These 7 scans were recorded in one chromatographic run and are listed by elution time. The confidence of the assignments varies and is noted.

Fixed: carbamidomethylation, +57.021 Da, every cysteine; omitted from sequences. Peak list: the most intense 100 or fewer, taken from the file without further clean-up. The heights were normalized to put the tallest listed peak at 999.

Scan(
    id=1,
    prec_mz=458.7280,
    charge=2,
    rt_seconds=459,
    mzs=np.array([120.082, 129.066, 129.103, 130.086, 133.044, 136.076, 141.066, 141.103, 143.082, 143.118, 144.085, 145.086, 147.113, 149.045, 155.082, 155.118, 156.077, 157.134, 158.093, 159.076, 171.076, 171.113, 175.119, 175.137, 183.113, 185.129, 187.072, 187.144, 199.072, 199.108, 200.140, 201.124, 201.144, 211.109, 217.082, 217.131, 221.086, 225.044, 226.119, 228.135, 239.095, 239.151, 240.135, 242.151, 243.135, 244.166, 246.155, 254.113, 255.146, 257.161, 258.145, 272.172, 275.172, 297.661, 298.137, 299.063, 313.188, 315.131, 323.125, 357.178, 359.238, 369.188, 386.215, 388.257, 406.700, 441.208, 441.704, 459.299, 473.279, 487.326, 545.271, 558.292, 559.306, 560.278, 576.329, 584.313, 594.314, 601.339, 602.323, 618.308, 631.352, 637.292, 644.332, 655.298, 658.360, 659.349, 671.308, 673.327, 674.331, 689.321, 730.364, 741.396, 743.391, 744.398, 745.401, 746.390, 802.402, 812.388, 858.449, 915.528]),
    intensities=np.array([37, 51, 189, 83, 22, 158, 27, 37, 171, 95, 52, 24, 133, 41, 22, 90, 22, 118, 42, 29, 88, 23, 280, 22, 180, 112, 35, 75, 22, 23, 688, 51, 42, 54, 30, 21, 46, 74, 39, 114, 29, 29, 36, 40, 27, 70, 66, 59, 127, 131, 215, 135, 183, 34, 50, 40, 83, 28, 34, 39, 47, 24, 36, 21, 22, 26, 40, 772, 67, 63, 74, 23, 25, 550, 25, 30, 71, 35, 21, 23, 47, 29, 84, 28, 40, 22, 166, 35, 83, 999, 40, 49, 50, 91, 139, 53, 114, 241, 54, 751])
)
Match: EQ[Deamidated]GQNLAR
Est. probability: 0.70
Not ruled out: EQGQ[Deamidated]NLAR - 0.10; something else - 0.20
Same sequence; the site is what is uncertain.
Ions assigned, assuming the first: y1-NH3 158.093, y1 175.119, y2 246.155, y3 359.238, y4 473.279, y5-NH3 584.313, y5 601.339, y6 658.360

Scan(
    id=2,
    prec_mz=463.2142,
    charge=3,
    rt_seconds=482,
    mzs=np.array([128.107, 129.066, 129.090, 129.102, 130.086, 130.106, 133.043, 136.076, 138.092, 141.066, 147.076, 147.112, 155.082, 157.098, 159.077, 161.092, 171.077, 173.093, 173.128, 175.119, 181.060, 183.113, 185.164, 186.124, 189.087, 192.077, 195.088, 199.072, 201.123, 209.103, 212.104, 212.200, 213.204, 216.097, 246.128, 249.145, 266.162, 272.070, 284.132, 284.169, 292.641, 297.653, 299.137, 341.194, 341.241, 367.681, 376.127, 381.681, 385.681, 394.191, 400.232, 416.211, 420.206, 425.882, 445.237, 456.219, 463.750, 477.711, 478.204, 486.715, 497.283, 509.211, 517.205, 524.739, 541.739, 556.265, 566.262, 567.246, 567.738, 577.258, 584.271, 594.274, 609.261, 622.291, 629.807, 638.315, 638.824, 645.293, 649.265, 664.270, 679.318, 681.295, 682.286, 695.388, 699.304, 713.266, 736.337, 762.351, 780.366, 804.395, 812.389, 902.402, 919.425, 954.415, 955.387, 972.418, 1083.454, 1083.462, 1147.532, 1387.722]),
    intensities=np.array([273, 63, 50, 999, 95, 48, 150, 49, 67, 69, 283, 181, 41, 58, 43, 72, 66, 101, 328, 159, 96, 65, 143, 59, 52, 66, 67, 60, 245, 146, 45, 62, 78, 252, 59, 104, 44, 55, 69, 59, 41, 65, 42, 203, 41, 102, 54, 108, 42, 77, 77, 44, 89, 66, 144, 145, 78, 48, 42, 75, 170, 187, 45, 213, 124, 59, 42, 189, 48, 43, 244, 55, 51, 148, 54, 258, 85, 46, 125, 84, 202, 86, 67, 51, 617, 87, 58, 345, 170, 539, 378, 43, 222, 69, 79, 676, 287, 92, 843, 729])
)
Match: VTSQCLDQN[Deamidated]GHK
Est. probability: 0.99
Formula: C55H90N18O22S; Intensity explained: 40%
Ions assigned: y1-H2O 129.102, y1-NH3 130.086, y1-H2O iso1 130.106, imm C(cam) 133.043, y1 147.112, a2 173.128, b2-H2O 183.113, b2 201.123, y2-H2O 266.162, y5-NH3^2 284.132, y2 284.169, y5^2 292.641, y3 341.194, internal SQC 376.127, b4 416.211, y4 456.219, y8-H2O^2 477.711, y8-NH3^2 478.204, y8^2 486.715, internal QCLD 517.205, y9-H2O^2 541.739, y5-NH3 567.246, y5 584.271, y6-H2O 681.295, y6-NH3 682.286, y6 699.304, y7 812.389, y8-H2O 954.415, y8-NH3 955.387, y8 972.418, y9-NH3 1083.454

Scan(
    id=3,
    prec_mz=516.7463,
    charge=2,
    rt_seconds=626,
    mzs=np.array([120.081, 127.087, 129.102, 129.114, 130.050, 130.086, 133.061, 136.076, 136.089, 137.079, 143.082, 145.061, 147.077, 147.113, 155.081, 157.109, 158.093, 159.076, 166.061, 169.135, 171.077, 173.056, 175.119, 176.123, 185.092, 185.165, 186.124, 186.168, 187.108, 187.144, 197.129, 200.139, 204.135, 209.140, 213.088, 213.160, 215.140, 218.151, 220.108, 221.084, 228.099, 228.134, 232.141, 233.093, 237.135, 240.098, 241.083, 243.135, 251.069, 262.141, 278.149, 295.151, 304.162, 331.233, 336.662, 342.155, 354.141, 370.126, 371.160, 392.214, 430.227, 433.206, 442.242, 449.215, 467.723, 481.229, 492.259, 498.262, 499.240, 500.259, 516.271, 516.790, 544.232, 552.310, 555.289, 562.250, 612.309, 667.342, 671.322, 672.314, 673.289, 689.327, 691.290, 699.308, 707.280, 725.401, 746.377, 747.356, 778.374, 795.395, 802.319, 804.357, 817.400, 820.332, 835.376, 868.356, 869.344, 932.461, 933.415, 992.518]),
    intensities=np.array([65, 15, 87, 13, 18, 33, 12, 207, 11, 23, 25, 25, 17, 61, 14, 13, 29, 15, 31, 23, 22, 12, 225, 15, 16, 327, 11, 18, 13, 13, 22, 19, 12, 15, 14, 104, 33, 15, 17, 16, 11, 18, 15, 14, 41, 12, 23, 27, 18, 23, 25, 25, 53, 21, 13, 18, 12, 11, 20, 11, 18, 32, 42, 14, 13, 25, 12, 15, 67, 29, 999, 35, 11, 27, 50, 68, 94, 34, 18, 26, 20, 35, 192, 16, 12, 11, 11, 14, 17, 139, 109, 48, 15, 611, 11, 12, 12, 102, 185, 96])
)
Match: VLEEEEQ[Deamidated]R
Est. probability: 0.99
Formula: C42H69N11O19; Intensity explained: 38%
Ions assigned: imm R 129.114, y1-H2O 157.109, y1-NH3 158.093, y1 175.119, y1 iso1 176.123, a2 185.165, a2 iso1 186.168, b2 213.160, internal LE-CO 215.140, internal LE 243.135, y2 304.162, y3 433.206, y4-H2O 544.232, y4 562.250, y5 691.290, y6-H2O 802.319, y6 820.332, y7 933.415

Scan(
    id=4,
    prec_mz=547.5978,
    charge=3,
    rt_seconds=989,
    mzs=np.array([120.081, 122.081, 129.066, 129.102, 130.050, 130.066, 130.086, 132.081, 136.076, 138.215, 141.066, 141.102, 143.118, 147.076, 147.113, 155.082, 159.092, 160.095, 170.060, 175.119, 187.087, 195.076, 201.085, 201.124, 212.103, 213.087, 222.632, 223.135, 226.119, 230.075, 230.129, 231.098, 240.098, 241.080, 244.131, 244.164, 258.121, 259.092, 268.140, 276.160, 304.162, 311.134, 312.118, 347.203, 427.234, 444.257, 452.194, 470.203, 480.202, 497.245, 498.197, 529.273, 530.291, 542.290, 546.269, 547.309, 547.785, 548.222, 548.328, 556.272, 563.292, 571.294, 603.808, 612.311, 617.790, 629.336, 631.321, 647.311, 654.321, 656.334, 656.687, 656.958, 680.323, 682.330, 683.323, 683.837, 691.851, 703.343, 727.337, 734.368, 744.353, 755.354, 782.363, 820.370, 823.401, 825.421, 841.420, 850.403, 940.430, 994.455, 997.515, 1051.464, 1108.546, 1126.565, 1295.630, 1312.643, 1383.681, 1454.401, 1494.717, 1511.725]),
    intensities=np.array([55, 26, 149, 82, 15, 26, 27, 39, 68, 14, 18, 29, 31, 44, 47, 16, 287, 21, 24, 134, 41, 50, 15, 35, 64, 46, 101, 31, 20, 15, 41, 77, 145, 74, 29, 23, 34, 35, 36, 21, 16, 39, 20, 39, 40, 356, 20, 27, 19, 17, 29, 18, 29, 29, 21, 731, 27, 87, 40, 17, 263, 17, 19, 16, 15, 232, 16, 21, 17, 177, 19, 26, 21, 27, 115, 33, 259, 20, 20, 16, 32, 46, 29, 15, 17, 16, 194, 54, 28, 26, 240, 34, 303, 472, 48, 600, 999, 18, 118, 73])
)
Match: EQ[Deamidated]AWQRPDGQPATR
Est. probability: 0.98
Formula: C69H105N23O24; Intensity explained: 41%
Ions assigned: imm W 159.092, imm W iso1 160.095, y1 175.119, internal Q[Deamidated]A 201.085, internal PD 213.087, y4^2 222.632, y4^2 iso1 223.135, internal QP 226.119, a2 231.098, b2-H2O 241.080, b2 259.092, b3-H2O 312.118, y3 347.203, y4-NH3 427.234, y4 444.257, internal QRPD 497.245, b4-H2O 498.197, y10^2 563.292, y6-NH3 612.311, y6 629.336, y11^2 656.334, b12^2 683.323, y12^2 691.851, y7-NH3 727.337, y7 744.353, b6-H2O 782.363, y8-H2O 823.401, y8 841.420, y9 997.515, b9-H2O 1051.464, y10-NH3 1108.546, y13-NH3 1494.717, y13 1511.725

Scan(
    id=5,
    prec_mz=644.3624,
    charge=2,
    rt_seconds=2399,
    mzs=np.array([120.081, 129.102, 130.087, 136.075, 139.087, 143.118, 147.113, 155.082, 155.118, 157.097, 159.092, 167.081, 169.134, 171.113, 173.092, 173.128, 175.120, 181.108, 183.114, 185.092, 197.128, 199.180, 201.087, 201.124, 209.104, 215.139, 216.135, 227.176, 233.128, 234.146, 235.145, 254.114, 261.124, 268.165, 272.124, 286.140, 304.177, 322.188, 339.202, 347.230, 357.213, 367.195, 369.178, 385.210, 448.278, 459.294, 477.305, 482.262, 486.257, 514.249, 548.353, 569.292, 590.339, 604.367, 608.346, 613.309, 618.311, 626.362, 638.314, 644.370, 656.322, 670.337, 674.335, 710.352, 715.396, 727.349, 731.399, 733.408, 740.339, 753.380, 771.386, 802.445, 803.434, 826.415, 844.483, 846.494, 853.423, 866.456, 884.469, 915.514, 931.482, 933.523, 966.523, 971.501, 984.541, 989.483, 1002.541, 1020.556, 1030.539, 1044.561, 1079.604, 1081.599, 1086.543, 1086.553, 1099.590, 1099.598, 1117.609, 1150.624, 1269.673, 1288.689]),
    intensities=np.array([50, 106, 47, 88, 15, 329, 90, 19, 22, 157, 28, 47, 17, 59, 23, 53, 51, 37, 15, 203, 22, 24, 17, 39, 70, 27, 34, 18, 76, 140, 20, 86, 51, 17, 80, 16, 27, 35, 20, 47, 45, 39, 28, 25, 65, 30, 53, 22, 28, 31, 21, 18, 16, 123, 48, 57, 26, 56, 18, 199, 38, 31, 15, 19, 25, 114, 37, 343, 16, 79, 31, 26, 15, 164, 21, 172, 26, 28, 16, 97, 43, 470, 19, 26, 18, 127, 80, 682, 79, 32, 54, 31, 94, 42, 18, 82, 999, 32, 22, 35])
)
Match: GLPSSIEK[Formyl]TISK
Est. probability: 0.90
Formula: C56H98N14O20; Intensity explained: 64%
Ions assigned: y1-H2O 129.102, y1-NH3 130.087, a2 143.118, y1 147.113, internal PS-CO 157.097, internal PS-H2O 167.081, b2 171.113, internal SI-CO 173.128, internal SI-H2O 183.114, internal PS 185.092, internal TI-H2O 197.128, internal SI 201.124, internal TI 215.139, y2-H2O 216.135, y2 234.146, internal PSS-H2O 254.114, b3 268.165, internal PSS 272.124, internal EK[Formyl] 286.140, y3 347.230, internal LPSS 385.210, y4 448.278, internal SIEK[Formyl] 486.257, internal PSSIE 514.249, y5 604.367, internal PSSIEK[Formyl] 670.337, y6-H2O 715.396, y6 733.408, y7 846.494, y8-H2O 915.514, y8 933.523, y9-H2O 1002.541, y9 1020.556, y10-H2O 1099.598, y10 1117.609

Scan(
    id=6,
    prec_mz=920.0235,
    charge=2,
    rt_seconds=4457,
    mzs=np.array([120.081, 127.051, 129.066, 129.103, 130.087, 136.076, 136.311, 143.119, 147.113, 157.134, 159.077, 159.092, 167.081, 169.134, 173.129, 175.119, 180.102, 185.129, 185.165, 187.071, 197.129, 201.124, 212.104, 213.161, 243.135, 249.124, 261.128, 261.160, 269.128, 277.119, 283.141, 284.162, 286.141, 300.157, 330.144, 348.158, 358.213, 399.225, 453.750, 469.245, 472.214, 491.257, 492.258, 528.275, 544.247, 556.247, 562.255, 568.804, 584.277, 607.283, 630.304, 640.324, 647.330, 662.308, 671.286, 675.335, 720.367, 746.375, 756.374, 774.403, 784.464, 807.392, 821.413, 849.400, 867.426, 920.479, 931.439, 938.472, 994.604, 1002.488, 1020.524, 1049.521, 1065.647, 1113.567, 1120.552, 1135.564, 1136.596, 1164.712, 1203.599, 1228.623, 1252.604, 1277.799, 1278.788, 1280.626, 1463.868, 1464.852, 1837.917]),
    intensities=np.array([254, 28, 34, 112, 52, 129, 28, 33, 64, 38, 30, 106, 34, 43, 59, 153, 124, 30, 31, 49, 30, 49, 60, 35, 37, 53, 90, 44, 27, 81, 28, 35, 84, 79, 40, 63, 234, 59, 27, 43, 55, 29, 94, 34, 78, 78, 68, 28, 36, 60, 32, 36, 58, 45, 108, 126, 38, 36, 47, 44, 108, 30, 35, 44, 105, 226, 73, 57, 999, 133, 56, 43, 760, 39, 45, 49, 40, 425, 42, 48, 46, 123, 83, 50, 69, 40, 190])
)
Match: EFVGQ[Deamidated]LVAPLPLGTGALR
Est. probability: 0.85
Not ruled out: something else - 0.15
Formula: C85H139N21O24; Intensity explained: 50%
Ions assigned: imm F 120.081, internal GA 129.066, internal AL-CO 157.134, internal GT 159.077, y1 175.119, internal AL 185.129, internal LV-CO 185.165, internal GQ[Deamidated] 187.071, internal LV 213.161, internal Q[Deamidated]L 243.135, a2 249.124, b2 277.119, internal VGQ[Deamidated] 286.141, internal GQ[Deamidated]L 300.157, internal VGQ[Deamidated]L 399.225, b5-H2O 544.247, b5 562.255, b6 675.335, b7 774.403, y8 784.464, y10 994.604, y11 1065.647, y12 1164.712, y13 1277.799, y15 1463.868

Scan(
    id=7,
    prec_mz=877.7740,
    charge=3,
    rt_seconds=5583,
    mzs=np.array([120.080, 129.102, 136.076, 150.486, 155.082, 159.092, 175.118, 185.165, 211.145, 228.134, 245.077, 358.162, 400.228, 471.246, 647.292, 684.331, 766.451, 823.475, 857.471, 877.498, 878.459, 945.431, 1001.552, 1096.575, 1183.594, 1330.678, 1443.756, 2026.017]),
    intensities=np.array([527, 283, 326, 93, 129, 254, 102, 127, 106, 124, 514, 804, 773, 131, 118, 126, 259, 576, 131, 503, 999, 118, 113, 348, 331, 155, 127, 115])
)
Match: DELLFPSWEALFSGSEGPLK[Formyl]PGAR
Est. probability: 0.40
Not ruled out: something else - 0.60
Ions assigned: imm F 120.080, internal GP 155.082, imm W 159.092, y1 175.118, internal PL 211.145, b2 245.077, b3 358.162, y4 400.228, b4 471.246, internal PSWEAL 684.331, y7 766.451, y8 823.475, y11 1096.575, y12 1183.594, y13 1330.678, y14 1443.756

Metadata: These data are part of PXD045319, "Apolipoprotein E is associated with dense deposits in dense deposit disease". This sample is of Homo sapiens origin. The study compares the glomerular proteome of two forms of C3 glomerulopathy, dense deposit disease and C3 glomerulonephritis, to explain why deposits appear dense only in dense deposit disease. Glomeruli were laser-microdissected from kidney biopsies of patient cases and controls and analysed by label-free LC-MS/MS. Sample details: material: laser-microdissected glomeruli (FFPE kidney biopsy). Enzymatic digestion was performed using trypsin.